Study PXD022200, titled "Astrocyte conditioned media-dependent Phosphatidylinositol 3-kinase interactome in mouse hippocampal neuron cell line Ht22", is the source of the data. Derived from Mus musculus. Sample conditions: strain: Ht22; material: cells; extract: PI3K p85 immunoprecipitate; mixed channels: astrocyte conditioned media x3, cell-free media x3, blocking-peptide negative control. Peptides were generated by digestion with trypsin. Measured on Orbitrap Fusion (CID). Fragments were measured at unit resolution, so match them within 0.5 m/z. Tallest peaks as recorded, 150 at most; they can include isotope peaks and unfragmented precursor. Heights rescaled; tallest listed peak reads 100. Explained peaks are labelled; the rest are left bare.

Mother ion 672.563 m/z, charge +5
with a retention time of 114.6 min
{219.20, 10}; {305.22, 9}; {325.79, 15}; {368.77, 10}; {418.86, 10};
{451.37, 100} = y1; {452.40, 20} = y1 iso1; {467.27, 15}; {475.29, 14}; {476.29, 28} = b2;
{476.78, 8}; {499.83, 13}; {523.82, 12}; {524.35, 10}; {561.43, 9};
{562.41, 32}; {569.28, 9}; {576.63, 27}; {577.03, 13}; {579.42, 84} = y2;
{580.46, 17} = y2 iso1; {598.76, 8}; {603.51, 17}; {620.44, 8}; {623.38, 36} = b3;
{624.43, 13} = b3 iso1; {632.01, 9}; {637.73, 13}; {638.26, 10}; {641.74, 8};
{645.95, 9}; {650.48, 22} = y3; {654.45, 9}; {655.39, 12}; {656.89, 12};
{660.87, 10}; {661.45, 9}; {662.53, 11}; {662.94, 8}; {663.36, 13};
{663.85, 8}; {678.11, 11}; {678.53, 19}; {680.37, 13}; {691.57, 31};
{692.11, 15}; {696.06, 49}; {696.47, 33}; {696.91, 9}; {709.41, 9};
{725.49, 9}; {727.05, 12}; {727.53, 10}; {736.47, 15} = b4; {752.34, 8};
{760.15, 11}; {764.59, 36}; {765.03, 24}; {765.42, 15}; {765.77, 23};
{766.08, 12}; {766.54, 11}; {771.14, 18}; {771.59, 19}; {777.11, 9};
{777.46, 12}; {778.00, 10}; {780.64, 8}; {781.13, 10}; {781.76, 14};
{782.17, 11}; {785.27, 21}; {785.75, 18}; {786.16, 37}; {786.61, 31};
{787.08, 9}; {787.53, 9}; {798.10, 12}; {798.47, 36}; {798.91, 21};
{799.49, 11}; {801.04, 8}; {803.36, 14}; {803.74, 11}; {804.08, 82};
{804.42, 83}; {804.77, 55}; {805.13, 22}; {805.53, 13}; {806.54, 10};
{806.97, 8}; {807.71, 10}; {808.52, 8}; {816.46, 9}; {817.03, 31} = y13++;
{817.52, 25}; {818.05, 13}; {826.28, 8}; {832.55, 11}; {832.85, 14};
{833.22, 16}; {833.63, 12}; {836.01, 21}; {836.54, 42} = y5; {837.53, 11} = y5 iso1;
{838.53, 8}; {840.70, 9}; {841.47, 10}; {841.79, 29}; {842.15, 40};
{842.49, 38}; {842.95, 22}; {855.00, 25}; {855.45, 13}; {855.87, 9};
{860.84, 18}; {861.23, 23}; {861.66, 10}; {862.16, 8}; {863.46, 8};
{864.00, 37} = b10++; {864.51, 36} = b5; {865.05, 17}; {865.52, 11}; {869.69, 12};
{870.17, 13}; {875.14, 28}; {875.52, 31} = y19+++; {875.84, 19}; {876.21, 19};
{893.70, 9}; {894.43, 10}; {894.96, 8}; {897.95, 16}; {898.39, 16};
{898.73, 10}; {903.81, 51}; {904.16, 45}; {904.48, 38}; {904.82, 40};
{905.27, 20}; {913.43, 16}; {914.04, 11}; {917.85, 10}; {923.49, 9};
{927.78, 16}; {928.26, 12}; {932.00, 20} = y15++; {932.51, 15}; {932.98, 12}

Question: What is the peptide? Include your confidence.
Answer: (+304.21)-NGFIQSLK(+304.21)DDPSQSANVLGEAQK(+304.21) (99%)

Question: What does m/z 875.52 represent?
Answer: It is y19+++ at m/z 875.52: the last 19 residues (QSLKDDPSQSANVLGEAQK), charge 3+.

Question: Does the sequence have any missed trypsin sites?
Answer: After K8; 1 in total.

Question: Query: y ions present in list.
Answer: y1, y2, y3, y5, y13, y15 and y19.